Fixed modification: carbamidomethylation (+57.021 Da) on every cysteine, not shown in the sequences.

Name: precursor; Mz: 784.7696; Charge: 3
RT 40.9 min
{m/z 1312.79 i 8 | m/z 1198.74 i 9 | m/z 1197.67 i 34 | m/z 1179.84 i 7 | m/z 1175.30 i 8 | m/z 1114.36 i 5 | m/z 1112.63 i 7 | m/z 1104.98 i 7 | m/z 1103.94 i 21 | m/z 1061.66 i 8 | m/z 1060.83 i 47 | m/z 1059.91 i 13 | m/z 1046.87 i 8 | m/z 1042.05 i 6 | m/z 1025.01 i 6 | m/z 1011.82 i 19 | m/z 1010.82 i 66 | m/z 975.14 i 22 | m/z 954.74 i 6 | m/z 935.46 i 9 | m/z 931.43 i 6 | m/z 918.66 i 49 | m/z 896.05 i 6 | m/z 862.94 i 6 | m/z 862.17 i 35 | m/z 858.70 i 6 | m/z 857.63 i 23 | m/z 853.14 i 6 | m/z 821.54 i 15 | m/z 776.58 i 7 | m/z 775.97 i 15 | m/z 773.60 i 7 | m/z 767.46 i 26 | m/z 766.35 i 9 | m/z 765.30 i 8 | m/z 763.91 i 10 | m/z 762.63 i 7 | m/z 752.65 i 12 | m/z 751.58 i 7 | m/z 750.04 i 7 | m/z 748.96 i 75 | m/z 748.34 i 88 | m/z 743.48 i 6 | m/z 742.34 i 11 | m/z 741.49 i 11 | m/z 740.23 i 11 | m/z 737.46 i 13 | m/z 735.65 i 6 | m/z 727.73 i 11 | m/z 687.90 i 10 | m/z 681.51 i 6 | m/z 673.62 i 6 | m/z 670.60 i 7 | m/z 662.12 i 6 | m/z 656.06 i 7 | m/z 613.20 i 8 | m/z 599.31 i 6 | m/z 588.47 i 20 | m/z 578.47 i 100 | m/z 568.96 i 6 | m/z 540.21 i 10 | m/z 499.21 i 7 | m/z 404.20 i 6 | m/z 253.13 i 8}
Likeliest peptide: IREAAQASGRDPQDVQLLAVSK
Probability: 99%
Formula: C99H170N32O34; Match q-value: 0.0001; Order not shown by the fragments: I1-R2, E3-S8, G9-R10, P12-D14, V15-Q16
Ions assigned: b2-17 = 253.13, y4 = 404.20, b11(2+) = 578.47, y11(2+) = 599.31, b14(2+) = 748.34, y14(2+) = 763.91, y8 = 857.63, y8+i = 858.70, b16(2+) = 862.17, b17(2+) = 918.66, b18(2+) = 975.14, b19(2+) = 1010.82, y20(2+) = 1042.05, b20(2+) = 1059.91, b21(2+) = 1103.94, y11 = 1197.67, y11+i = 1198.74, y12 = 1312.79

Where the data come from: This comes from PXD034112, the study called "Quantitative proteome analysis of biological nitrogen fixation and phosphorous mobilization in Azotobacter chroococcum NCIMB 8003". The sample: organism: Azotobacter chroococcum; strain: NCIMB 8003; material: cells. enzyme=trypsin. Acquisition: CID on Orbitrap Fusion. Fragment tolerance: 0.5 m/z.